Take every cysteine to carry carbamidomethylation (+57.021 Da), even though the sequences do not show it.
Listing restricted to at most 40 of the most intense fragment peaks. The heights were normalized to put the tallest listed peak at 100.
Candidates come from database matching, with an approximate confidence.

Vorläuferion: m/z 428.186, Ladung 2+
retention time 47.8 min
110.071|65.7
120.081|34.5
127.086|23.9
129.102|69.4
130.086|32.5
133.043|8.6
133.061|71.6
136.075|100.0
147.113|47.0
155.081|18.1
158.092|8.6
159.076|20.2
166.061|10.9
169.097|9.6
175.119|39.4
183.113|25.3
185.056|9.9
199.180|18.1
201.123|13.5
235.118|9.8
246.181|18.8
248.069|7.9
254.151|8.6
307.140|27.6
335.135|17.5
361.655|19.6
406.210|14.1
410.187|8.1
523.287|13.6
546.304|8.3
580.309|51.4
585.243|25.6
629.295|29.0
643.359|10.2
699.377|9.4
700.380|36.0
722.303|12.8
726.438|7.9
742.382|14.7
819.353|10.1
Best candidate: DCGGGYVK, probability 0.98
PTMs: only the fixed ones | Calculated monoisotopic mass: 854.3593 Da | Intensity explained: 37% | Bond coverage: 4 of 7 | Observed mass: 854.357 Da | Specificity: one end was not made by the enzyme
What each peak is:
110.071|65.7 = none
120.081|34.5 = none
127.086|23.9 = none
129.102|69.4 = y1-H2O
130.086|32.5 = y1-NH3
133.043|8.6 = imm(C(cam))
133.061|71.6 = none
136.075|100.0 = imm(Y)
147.113|47.0 = y1
155.081|18.1 = none
158.092|8.6 = none
159.076|20.2 = none
166.061|10.9 = none
169.097|9.6 = none
175.119|39.4 = none
183.113|25.3 = none
185.056|9.9 = none
199.180|18.1 = none
201.123|13.5 = none
235.118|9.8 = none
246.181|18.8 = y2
248.069|7.9 = a2
254.151|8.6 = none
307.140|27.6 = none
335.135|17.5 = int(GGGY)
361.655|19.6 = none
406.210|14.1 = none
410.187|8.1 = none
523.287|13.6 = y5
546.304|8.3 = none
580.309|51.4 = y6
585.243|25.6 = none
629.295|29.0 = none
643.359|10.2 = none
699.377|9.4 = none
700.380|36.0 = none
722.303|12.8 = none
726.438|7.9 = none
742.382|14.7 = none
819.353|10.1 = none

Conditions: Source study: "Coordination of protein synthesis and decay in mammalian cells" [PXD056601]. The sample analysed here came from Mus musculus. The proteins underwent trypsin digestion. Acquisition: HCD on Orbitrap Exploris 480.